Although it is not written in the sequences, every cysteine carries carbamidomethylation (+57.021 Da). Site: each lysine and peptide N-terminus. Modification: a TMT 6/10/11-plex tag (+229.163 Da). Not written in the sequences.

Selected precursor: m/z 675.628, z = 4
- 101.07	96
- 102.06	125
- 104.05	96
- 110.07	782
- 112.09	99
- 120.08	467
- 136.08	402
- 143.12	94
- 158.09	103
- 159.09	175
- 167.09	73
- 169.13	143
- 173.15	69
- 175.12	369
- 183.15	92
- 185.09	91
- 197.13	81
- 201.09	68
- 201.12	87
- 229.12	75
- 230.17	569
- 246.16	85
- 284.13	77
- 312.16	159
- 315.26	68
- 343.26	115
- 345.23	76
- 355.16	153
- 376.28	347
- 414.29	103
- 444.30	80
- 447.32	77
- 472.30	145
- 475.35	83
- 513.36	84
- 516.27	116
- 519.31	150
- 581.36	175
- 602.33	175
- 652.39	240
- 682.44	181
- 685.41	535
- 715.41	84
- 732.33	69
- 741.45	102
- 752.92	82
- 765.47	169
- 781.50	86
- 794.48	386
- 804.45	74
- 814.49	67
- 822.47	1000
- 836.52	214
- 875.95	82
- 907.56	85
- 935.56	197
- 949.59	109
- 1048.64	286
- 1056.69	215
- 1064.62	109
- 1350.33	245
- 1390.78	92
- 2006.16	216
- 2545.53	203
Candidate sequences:
1. IAVGDHILLGGDNMDLALAHVVAR (confidence 99%)
Modifications: only the fixed ones; Matched intensity: 57%; Bond coverage: 19 of 23; Source protein: Hsp70 family protein (H16_A1624, Q0KB65); Neutral mass: 2698.483 Da; Order taken from the database: G4-D5, L9-D12
Interpreted peaks: 175.12 = y1 | 246.16 = y2 | 345.23 = y3 | 444.30 = y4 | 581.36 = y5 | 652.39 = y6 | 765.47 = y7 | 836.52 = y8 | 949.59 = y9 | 1064.62 = y10 | 343.26 = b1 | 414.29 = b2 | 513.36 = b3 | 685.41 = b5 | 822.47 = b6 | 935.56 = b7 | 1048.64 = b8 | 1390.78 = b12 | 752.92 = b13++ | 875.95 = b15++ | 158.09 = y1-NH3 | 804.45 = b6-H2O | 315.26 = a1 | 794.48 = a6 | 907.56 = a7 | 201.12 = internal DL-CO | 229.12 = internal DL | 104.05 = immonium M | 110.07 = immonium H | 112.09 = immonium R-NH3 | 230.17 = intact tag

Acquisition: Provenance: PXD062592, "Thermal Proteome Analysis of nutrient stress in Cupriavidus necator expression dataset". This sample is of Cupriavidus necator H16 origin. Recorded for this sample: strain: H16; material: cells. The digestion used trypsin. The experiment used Q Exactive as its mass spectrometer. Peaks come from MaxQuant's processed lists, in which most multiply charged fragments are given as 1+.